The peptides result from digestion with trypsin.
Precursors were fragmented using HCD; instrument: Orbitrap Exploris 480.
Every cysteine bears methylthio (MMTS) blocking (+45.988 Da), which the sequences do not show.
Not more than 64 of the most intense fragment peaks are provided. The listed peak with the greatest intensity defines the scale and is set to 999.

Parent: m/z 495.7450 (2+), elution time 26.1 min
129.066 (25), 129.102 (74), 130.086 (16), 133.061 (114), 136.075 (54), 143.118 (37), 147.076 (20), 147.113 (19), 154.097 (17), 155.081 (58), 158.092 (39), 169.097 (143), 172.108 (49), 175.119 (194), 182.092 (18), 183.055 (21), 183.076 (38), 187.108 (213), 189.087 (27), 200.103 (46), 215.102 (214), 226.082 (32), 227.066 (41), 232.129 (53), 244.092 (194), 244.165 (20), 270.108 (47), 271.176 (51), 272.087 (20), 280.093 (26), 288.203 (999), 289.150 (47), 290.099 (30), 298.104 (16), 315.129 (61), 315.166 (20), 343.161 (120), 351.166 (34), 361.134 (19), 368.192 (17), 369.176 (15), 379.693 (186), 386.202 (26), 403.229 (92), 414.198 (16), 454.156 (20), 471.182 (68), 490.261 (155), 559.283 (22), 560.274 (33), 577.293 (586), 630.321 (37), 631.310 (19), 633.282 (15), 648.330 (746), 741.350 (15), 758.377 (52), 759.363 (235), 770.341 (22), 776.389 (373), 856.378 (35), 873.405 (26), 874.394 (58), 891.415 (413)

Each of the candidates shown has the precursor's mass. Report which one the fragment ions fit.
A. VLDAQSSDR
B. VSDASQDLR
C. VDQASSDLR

C, i.e. VDQASSDLR. Matched b and y ions per candidate: 2 for A, 5 for B and 12 for C.

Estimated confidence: confident
Peak annotations:
158.09,y1-NH3+
172.11,int(QA-CO)
175.12,y1+
187.11,a2+
200.10,int(QA)
215.10,b2+
244.09,int(DQ)
271.18,y2-NH3+
272.09,int(SSD-H2O)
288.20,y2+
289.15,y5++
290.10,int(SSD)
315.13,int(DQA)
315.17,a3+
343.16,b3+
361.13,int(ASSD)
379.69,y7-H2O++
386.20,y3-NH3+
403.23,y3+
414.20,b4+
490.26,y4+
559.28,y5-H2O+
577.29,y5+
630.32,y6-H2O+
648.33,y6+
758.38,y7-H2O+
759.36,y7-NH3+
776.39,y7+
873.41,y8-H2O+
874.39,y8-NH3+
891.42,y8+